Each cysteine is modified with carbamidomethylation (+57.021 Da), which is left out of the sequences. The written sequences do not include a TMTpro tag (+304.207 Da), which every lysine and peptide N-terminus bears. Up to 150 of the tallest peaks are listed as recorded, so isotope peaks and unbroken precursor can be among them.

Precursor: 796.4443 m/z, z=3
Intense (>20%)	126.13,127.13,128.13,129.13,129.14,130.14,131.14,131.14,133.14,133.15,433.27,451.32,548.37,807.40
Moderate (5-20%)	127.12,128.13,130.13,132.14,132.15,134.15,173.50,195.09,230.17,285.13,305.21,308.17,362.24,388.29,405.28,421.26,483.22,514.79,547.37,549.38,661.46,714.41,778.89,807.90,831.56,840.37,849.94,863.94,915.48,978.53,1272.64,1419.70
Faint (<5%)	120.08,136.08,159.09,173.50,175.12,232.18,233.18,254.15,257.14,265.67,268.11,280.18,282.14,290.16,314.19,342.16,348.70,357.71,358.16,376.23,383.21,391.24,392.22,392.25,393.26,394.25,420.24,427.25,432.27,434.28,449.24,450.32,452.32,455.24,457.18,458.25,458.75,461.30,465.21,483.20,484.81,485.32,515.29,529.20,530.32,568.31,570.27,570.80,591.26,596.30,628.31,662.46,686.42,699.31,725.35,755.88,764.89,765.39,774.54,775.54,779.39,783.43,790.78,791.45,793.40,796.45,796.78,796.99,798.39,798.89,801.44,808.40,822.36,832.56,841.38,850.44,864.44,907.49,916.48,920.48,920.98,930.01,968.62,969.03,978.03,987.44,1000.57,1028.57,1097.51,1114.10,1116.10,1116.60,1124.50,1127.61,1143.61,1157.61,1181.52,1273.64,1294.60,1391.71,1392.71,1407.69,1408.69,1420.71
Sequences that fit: {"GAPPSSNIEDFHGLLPK": "99%"}
Modified residues: only the fixed ones
Mass error: -1.3 ppm
Intensity explained: 82%
Cleavages seen: 15 of 16
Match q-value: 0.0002
Peak identities: [(120.08, "immonium F"), (126.13, "reporter ion"), (127.12, "reporter ion"), (127.13, "reporter ion"), (128.13, "reporter ion"), (128.13, "reporter ion"), (129.13, "reporter ion"), (129.14, "reporter ion"), (130.13, "reporter ion"), (130.14, "reporter ion"), (131.14, "reporter ion"), (131.14, "reporter ion"), (132.14, "reporter ion"), (132.15, "reporter ion"), (133.14, "reporter ion"), (133.15, "reporter ion"), (134.15, "reporter ion"), (195.09, "int. HG"), (257.14, "int. FH-CO"), (282.14, "int. PPS"), (285.13, "int. FH"), (305.21, "tag ion"), (308.17, "int. HGL"), (342.16, "int. FHG"), (358.16, "int. IED"), (362.24, "b1"), (405.28, "a2"), (421.26, "int. HGLL"), (433.27, "b2"), (434.28, "b2 M+1"), (451.32, "y1"), (452.32, "y1 M+1"), (455.24, "int. FHGL"), (457.18, "int. DFHG"), (483.22, "int. PPSSN"), (484.81, "y6++"), (485.32, "y6++ M+1"), (529.20, "int. EDFH"), (530.32, "b3"), (548.37, "y2"), (549.38, "y2 M+1"), (596.30, "int. PPSSNI"), (661.46, "y3"), (662.46, "y3 M+1"), (686.42, "a5"), (714.41, "b5"), (774.54, "y4"), (775.54, "y4 M+1"), (778.89, "b12++"), (779.39, "b12++ M+1"), (783.43, "b6-H2O"), (790.78, "p-NH3+++"), (796.45, "p+++"), (796.78, "p+++ M+1"), (798.39, "b13-H2O++"), (798.89, "b13-H2O++ M+1"), (801.44, "b6"), (807.40, "b13++"), (807.90, "b13++ M+1"), (808.40, "b13++ M+2"), (831.56, "y5"), (832.56, "y5 M+1"), (863.94, "b14++"), (864.44, "b14++ M+1"), (915.48, "b7"), (916.48, "b7 M+1"), (920.48, "b15++"), (920.98, "b15++ M+1"), (968.62, "y6"), (978.03, "y15++"), (978.53, "y15++ M+1"), (1000.57, "a8"), (1028.57, "b8"), (1157.61, "b9"), (1272.64, "b10"), (1273.64, "b10 M+1"), (1391.71, "a11"), (1392.71, "a11 M+1"), (1419.70, "b11"), (1420.71, "b11 M+1")]

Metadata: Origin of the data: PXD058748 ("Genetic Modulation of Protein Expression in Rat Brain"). The sample was obtained from Rattus norvegicus. Sample details: material: whole brain. The enzyme used for digestion was trypsin. Note that the data were acquired on Orbitrap Fusion with HCD fragmentation.